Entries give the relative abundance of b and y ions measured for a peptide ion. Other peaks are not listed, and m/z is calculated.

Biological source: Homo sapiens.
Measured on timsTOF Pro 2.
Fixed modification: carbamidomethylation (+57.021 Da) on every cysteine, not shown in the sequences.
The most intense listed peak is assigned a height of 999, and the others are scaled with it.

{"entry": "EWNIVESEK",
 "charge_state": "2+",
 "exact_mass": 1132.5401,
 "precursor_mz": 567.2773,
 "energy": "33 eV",
 "data": [[316.129, 344, "b2"], [363.187, 247, "y3"], [430.172, 276, "b3"], [492.230, 575, "y4"], [591.298, 999, "y5"], [704.383, 393, "y6"], [818.425, 940, "y7"]]}

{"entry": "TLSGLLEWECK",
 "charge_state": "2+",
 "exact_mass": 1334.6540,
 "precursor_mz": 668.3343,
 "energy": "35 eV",
 "data": [[215.139, 667, "b2"], [307.143, 467, "y2"], [436.186, 390, "y3"], [585.361, 486, "b6"], [622.265, 659, "y4"], [751.308, 999, "y5"], [864.392, 579, "y6"], [977.476, 201, "y7"], [1034.498, 158, "y8"], [1121.530, 262, "y9"]]}

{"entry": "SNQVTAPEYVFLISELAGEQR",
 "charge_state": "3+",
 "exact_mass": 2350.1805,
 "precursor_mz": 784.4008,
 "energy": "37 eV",
 "data": [[330.141, 538, "b3"], [429.209, 609, "b4"], [432.220, 999, "y3"], [489.242, 933, "y4"], [530.257, 542, "b5"], [560.279, 284, "y5"], [601.294, 512, "b6"], [631.841, 289, "y11++"], [673.363, 355, "y6"], [762.906, 603, "y13++"], [802.405, 517, "y7"], [827.389, 477, "b8"], [875.954, 385, "y15++"], [889.437, 801, "y8"], [911.473, 522, "y16++"], [990.453, 654, "b9"], [1002.521, 487, "y9"], [1115.605, 817, "y10"]]}

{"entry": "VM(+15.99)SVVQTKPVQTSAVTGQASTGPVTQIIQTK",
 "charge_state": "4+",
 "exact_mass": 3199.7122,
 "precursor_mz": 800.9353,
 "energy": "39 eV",
 "data": [[416.250, 47, "y7++"], [433.212, 750, "b4"], [445.244, 737, "b8++"], [465.785, 999, "y8++"], [489.303, 572, "y4"], [514.311, 586, "y9++"], [532.280, 525, "b5"], [542.822, 685, "y10++"], [593.346, 591, "y11++"], [607.334, 830, "b11++"], [636.862, 628, "y12++"], [660.339, 263, "b6"], [701.374, 572, "b13++"], [730.446, 474, "y6"], [736.893, 206, "b14++"], [786.427, 567, "b15++"], [831.493, 441, "y7"], [836.951, 403, "b16++"], [930.562, 530, "y8"], [1027.615, 657, "y9"], [1084.636, 310, "y10"], [1085.602, 685, "b10"], [1087.560, 206, "b22++"], [1185.684, 417, "y11"], [1571.846, 267, "b15"]]}

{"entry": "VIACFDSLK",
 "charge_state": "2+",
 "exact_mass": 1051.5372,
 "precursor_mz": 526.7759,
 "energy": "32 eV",
 "data": [[213.160, 188, "b2"], [347.229, 297, "y3"], [462.256, 174, "y4"], [609.324, 487, "y5"], [769.355, 178, "y6"], [840.392, 999, "y7"], [953.476, 166, "y8"]]}

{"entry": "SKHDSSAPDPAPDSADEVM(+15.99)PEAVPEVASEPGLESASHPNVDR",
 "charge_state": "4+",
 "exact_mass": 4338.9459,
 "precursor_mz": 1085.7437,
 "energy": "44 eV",
 "data": [[547.249, 891, "b11++"], [600.310, 970, "y5"], [642.284, 405, "b6"], [789.837, 542, "b16++"], [854.358, 999, "b17++"], [903.892, 845, "b18++"], [977.410, 668, "b19++"], [995.977, 754, "y19++"], [1093.491, 548, "b11"], [1175.511, 599, "b23++"], [1194.077, 913, "y23++"], [1439.164, 719, "y27++"]]}

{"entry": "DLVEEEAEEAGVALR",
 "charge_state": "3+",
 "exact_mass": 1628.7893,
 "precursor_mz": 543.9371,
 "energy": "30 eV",
 "data": [[288.203, 342, "y2"], [328.187, 256, "b3"], [359.240, 228, "y3"], [457.229, 224, "b4"], [458.309, 287, "y4"], [515.330, 859, "y5"], [522.770, 171, "y10++"], [586.272, 326, "b5"], [586.367, 999, "y6"], [587.291, 334, "y11++"], [715.314, 254, "b6"], [715.410, 264, "y7"], [786.352, 163, "b7"], [844.452, 216, "y8"], [915.394, 106, "b8"], [915.489, 163, "y9"], [1044.532, 163, "y10"], [1173.575, 108, "y11"]]}

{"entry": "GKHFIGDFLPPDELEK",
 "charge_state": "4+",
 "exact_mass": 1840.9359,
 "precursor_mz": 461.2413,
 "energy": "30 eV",
 "data": [[276.155, 536, "y2"], [389.239, 967, "y3"], [414.211, 373, "y7++"], [451.730, 925, "b8++"], [470.251, 473, "b4"], [508.272, 558, "b9++"], [518.282, 594, "y4"], [556.798, 999, "b10++"], [583.335, 615, "b5"], [633.309, 852, "y5"], [640.357, 573, "b6"], [730.362, 662, "y6"], [755.383, 747, "b7"], [827.415, 520, "y7"], [902.452, 699, "b8"]]}

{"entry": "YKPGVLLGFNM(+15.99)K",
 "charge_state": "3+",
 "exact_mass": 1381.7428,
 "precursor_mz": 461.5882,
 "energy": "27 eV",
 "data": [[278.133, 357, "y4++"], [294.148, 541, "y2"], [408.191, 511, "y3"], [545.308, 779, "b5"], [555.260, 505, "y4"], [610.347, 701, "y11++"], [612.281, 999, "y5"], [658.392, 565, "b6"], [725.365, 916, "y6"]]}